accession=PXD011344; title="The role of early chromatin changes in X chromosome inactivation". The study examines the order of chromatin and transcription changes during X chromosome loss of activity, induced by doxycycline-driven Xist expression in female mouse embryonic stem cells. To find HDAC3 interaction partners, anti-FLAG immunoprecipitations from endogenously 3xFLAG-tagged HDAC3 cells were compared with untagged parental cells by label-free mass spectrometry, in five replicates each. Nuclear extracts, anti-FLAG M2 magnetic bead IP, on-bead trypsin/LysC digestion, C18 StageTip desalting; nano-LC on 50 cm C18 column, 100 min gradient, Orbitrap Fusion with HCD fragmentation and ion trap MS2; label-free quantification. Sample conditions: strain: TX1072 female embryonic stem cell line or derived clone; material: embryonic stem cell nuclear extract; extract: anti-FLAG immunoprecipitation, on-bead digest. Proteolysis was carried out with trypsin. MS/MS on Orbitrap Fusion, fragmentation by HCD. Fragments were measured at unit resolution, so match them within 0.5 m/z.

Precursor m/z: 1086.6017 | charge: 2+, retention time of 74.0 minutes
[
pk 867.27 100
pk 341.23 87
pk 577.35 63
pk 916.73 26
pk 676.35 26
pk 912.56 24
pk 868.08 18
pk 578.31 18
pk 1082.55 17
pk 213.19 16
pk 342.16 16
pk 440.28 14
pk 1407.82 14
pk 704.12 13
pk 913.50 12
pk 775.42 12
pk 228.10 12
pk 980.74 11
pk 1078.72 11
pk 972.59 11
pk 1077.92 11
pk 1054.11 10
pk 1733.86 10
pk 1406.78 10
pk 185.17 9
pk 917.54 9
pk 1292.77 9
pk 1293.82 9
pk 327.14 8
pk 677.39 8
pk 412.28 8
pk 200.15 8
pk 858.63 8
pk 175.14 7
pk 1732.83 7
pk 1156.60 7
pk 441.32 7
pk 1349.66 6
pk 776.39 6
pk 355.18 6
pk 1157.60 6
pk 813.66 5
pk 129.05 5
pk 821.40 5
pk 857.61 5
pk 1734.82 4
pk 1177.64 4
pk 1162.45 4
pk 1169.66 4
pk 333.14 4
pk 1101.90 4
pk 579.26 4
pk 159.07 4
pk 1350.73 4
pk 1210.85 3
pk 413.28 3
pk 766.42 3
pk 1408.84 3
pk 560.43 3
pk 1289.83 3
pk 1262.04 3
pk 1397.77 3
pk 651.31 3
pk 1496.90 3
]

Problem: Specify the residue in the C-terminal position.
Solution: Arginine, R.

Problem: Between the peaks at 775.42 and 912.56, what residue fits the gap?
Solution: The gap amounts to 137.14; the matching residue is histidine (H) at residue mass 137.06.

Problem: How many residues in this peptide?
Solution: The peptide is 21 residues long.

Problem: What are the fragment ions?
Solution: {"175.14": "y1", "333.14": "y3", "577.35": "y5", "676.35": "y6", "775.42": "y7", "912.56": "y8", "1082.55": "y10", "1292.77": "y12", "1349.66": "y13", "1406.78": "y14", "704.12": "y14^2", "1732.83": "y17", "867.27": "y17^2", "916.73": "y18^2", "980.74": "y19^2", "213.19": "b2", "341.23": "b3", "440.28": "b4", "651.31": "b6", "766.42": "b7", "1397.77": "b14", "1496.90": "b15", "228.10": "y2-18", "1177.64": "y11-18", "185.17": "a2", "412.28": "a4", "1077.92": "prec-18^2", "578.31": "y5 13C", "677.39": "y6 13C", "776.39": "y7 13C", "913.50": "y8 13C", "1293.82": "y12 13C", "1350.73": "y13 13C"}

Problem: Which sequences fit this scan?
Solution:
#1 LVQVPNDGGPLGIHVVPFSAR, near certain, 99%

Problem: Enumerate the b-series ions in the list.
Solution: b2, b3, b4, b6, b7, b14 and b15.

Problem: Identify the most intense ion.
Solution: What appears at m/z 867.27 is y17^2, namely the last 17 residues (PNDGGPLGIHVVPFSAR), charge 2+.

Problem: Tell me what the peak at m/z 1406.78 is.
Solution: The peak at m/z 1406.78 is assigned to y14, which represents the last 14 residues (GGPLGIHVVPFSAR), charge 1+.